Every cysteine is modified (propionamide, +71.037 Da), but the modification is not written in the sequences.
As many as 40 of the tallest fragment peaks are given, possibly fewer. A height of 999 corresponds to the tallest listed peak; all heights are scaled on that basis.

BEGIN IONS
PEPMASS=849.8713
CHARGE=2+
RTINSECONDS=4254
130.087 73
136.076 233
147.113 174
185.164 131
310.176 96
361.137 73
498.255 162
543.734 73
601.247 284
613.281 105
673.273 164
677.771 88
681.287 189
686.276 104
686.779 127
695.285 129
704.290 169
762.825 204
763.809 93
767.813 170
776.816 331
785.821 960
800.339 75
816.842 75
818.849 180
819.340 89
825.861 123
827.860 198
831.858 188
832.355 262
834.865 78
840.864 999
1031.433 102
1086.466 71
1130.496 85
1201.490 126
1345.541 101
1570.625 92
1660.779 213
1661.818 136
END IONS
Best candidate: VLNSYWVGEDSTYK with a calcium ion in place of two protons (+37.947 Da) (unlocalised)
Estimated confidence: toss-up
Neutral mass: 1697.728 Da
Matched peaks: 840.864 is p-18^2 | 136.076 is Imm-Y | 147.113 is y_1 | 498.255 is y_4 | 185.164 is a_2 | 686.779 is y_11^2 | 1201.490 is b_10 | 613.281 is y_5 | 310.176 is y_2 | 677.771 is y_11-18^2 | 800.339 is y_13^2 | 130.087 is y_1-17 | 1086.466 is b_9

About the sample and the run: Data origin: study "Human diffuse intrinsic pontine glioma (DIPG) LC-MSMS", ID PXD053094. Organism of origin: Homo sapiens. The sample: material: anti-Flag immunoprecipitate from whole-cell lysate; extract: Flag affinity pull-down, SDS-PAGE gel bands. Proteins were cut into peptides with trypsin. Recorded with HCD fragmentation (instrument: Q Exactive HF).